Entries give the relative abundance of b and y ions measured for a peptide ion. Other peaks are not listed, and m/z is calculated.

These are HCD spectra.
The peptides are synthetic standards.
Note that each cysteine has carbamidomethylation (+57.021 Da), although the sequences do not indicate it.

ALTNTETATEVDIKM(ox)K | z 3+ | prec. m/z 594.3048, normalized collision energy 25
185.128 18 b2
268.167 2 y4++
286.176 5 b3
294.148 1 y2
422.243 2 y3
490.260 1 y8++
535.327 3 y4
576.302 6 y10++
640.824 9 y11++
650.354 3 y5
691.348 17 y12++
748.369 25 y13++
798.893 100 y14++
855.435 2 y15++
878.465 2 y7
979.513 2 y8
1151.598 1 y10

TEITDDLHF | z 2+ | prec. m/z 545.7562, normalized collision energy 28
231.098 100 b2
303.145 20 y2
344.182 10 b3
374.169 3 y6++
416.229 9 y3
430.711 7 y7++
445.229 2 b4
531.256 6 y4
646.283 17 y5
747.331 76 y6
860.415 97 y7
989.457 5 y8

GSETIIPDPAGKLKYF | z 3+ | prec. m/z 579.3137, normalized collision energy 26
145.061 6 b2
166.086 2 y1
274.103 4 b3
329.150 6 y2
375.151 10 b4
457.245 2 y3
462.271 37 y8++
488.235 7 b5
519.785 3 y9++
568.311 100 y10++
570.329 1 y4
601.319 3 b6
624.853 72 y11++
681.395 10 y12++
731.919 14 y13++
755.445 2 y6
796.440 3 y14++
923.535 8 y8
1038.562 1 y9
1135.615 9 y10

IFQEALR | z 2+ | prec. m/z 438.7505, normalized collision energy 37
175.119 56 y1
261.160 8 b2
288.203 10 y2
359.240 43 y3
488.283 51 y4
616.341 100 y5
763.410 62 y6

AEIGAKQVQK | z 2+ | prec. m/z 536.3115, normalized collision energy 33
147.113 21 y1
201.087 74 b2
275.171 9 y2
374.240 9 y3
379.730 21 y7++
436.272 95 y8++
442.230 8 b5
500.793 23 y9++
502.298 8 y4
630.393 22 y5
698.383 19 b7
701.430 11 y6
758.452 100 y7
797.452 12 b8
871.536 51 y8

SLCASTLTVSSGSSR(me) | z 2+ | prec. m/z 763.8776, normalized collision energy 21
201.123 3 b2
276.167 3 y2
361.154 19 b3
420.220 20 y4
432.191 20 b4
507.252 24 y5
519.223 10 b5
594.284 91 y6
620.271 10 b6
663.820 68 y13++
693.353 41 y7
733.355 17 b7
794.400 100 y8
834.403 11 b8
907.484 50 y9
933.471 12 b9
1008.532 31 y10
1020.503 11 b10
1095.564 37 y11
1166.601 25 y12

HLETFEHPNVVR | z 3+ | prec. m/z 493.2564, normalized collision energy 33
175.119 17 y1
251.150 30 b2
274.187 4 y2
292.679 26 y5++
361.209 11 y6++
373.256 6 y3
380.193 5 b3
425.730 2 y7++
447.709 13 b7++
481.241 6 b4
487.299 14 y4
499.264 6 y8++
549.788 9 y9++
553.257 4 b9++
584.352 100 y5
602.791 2 b10++
614.309 12 y10++
628.309 7 b5
670.852 13 y11++
721.410 15 y6
757.352 23 b6
850.453 5 y7
894.410 2 b7
997.521 3 y8
1098.569 2 y9

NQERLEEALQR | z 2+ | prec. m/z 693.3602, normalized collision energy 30
175.119 98 y1
243.109 27 b2
303.178 20 y2
372.151 7 b3
416.262 7 y3
450.215 10 b7++
485.733 22 b8++
487.299 100 y4
507.788 83 y8++
528.253 27 b4
542.275 5 b9++
616.341 61 y5
636.339 15 y10++
745.384 39 y6
770.379 49 b6
858.468 46 y7
899.422 88 b7
970.459 51 b8
1083.543 68 b9
1211.601 78 b10

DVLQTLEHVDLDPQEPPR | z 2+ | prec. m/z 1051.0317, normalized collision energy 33
175.119 5 y1
215.103 11 b2
272.172 2 y2
328.187 7 b3
369.224 35 y3
456.245 3 b4
498.267 2 y4
557.293 7 b5
651.826 5 y11++
670.377 2 b6
716.347 1 y12++
723.378 100 y6
772.889 2 y13++
799.420 3 b7
823.413 3 y14++
838.405 5 y7
887.442 2 y15++
936.479 8 b8
943.984 4 y16++
951.489 7 y8
993.518 1 y17++
1035.547 5 b9
1066.516 13 y9
1150.574 3 b10
1165.585 10 y10
1263.658 2 b11
1302.644 9 y11
1378.685 7 b12
1431.686 3 y12

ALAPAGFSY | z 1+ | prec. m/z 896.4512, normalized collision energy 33
182.081 7 y1
185.128 25 b2
256.166 15 b3
269.113 44 y2
353.218 9 b4
416.182 4 y3
473.203 4 y4
481.277 8 b6
544.240 5 y5
628.345 6 b7
641.293 100 y6
712.330 20 y7